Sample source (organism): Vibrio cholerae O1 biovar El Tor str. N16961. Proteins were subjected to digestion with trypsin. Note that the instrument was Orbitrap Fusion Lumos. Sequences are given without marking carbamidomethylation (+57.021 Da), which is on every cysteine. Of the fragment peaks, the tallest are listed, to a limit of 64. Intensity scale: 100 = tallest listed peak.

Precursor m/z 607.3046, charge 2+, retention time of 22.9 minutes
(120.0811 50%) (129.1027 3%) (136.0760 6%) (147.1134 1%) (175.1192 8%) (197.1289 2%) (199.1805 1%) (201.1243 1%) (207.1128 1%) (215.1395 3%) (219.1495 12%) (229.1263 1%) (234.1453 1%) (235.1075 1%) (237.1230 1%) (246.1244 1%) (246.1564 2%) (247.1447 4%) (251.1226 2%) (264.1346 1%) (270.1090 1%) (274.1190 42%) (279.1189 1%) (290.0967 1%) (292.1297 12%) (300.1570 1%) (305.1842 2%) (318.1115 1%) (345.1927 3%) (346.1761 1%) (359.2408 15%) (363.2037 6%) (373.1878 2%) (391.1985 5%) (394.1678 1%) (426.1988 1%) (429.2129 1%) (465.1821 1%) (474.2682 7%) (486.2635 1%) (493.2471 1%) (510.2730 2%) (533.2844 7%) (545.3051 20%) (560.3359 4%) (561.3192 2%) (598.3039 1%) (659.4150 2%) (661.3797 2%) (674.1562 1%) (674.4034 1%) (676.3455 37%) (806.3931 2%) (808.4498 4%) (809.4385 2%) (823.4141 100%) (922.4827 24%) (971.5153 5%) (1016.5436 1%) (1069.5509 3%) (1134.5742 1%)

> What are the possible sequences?
GSFVFMADLAR - secure, 99%

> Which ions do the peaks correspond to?
823.4141 -> y7; 120.0811 -> imm F; 274.1190 -> b3-H2O; 676.3455 -> y6; 922.4827 -> y8; 545.3051 -> y5; 359.2408 -> y3; 292.1297 -> b3; 219.1495 -> int. FV-CO; 175.1192 -> y1; 474.2682 -> y4; 363.2037 -> a4; 391.1985 -> b4; 247.1447 -> int. FV; 1069.5509 -> y9; 246.1564 -> y2; 251.1226 -> int. FM-CO; 806.3931 -> y7-NH3; 373.1878 -> b4-H2O; 264.1346 -> a3; 465.1821 -> int. FMAD; 598.3039 -> precursor-H2O++; 235.1075 -> int. SF; 300.1570 -> int. ADL; 207.1128 -> int. SF-CO; 318.1115 -> int. MAD; 279.1189 -> int. FM